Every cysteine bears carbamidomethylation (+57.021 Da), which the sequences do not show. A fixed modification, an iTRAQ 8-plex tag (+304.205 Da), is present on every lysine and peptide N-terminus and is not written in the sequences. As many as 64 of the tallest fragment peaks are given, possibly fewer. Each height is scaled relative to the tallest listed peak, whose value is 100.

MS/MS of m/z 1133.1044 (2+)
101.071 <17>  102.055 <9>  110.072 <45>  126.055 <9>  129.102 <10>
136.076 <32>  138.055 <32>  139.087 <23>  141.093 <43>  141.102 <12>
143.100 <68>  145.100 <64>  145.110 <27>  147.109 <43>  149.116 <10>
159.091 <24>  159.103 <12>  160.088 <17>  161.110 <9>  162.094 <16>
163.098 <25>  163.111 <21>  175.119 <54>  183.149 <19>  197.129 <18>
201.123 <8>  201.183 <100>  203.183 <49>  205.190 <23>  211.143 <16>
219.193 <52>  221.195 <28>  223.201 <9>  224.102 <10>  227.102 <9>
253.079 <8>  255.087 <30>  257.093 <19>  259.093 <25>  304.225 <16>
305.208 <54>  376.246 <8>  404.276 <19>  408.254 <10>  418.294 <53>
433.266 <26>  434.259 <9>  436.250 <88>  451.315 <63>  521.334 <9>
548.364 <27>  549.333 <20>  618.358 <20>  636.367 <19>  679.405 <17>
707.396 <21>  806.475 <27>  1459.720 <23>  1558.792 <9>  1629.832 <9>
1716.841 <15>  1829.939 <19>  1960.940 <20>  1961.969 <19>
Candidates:
  MLSAVSQQVQCIQEALR, strong, 90%
Chemical formula: C88[13C]7H165N28[15N]O30S2; Theoretical neutral mass: 2264.1924 Da; Mass error: +0.8 ppm; Intensity explained: 28%; Bonds covered: 6 of 16; From protein: Cytoplasmic dynein 1 heavy chain 1 (DYNC1H1, Q14204); Position in protein: 1967-1983; Observed mass: 2264.194 Da; Order taken from the database: S6-L16
Explained peaks: y1 = 175.119, y12 = 1459.720, y13 = 1558.792, y14 = 1629.832, y15 = 1716.841, y16 = 1829.939, b1 = 436.250, b2 = 549.333, b3 = 636.367, b4 = 707.396, b5 = 806.475, b3-H2O = 618.358, b15-NH3 = 1960.940, a1 = 408.254, a2 = 521.334, a4 = 679.405, immonium Q = 101.071, immonium E = 102.055, whole tag = 305.208

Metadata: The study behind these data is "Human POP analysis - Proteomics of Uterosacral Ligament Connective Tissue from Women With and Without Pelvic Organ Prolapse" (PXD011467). Species: Homo sapiens. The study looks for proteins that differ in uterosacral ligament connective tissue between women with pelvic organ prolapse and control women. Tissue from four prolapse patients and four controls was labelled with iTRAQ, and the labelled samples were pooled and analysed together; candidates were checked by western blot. The sample: material: uterosacral ligament connective tissue. Proteins were cut into peptides with trypsin. The peptides were measured on Q Exactive.